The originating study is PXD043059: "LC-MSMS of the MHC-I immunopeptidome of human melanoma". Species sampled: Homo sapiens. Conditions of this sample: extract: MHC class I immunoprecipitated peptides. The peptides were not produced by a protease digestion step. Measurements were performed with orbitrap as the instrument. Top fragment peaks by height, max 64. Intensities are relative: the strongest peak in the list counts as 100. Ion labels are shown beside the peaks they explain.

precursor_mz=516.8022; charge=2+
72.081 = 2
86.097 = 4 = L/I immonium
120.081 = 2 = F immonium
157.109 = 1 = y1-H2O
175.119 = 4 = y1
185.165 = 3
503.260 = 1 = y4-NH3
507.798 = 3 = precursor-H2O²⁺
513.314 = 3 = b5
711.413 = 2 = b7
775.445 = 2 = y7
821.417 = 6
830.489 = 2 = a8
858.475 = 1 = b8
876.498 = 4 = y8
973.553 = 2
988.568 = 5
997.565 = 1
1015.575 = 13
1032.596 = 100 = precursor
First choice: RTAALPTFR
Probability: 99%
Matched intensity: 80% | Bonds covered: 5 of 8 | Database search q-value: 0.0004 | Precursor neutral mass: 1031.590 Da | Residues whose order the peaks leave open: A3-L5, P6-T7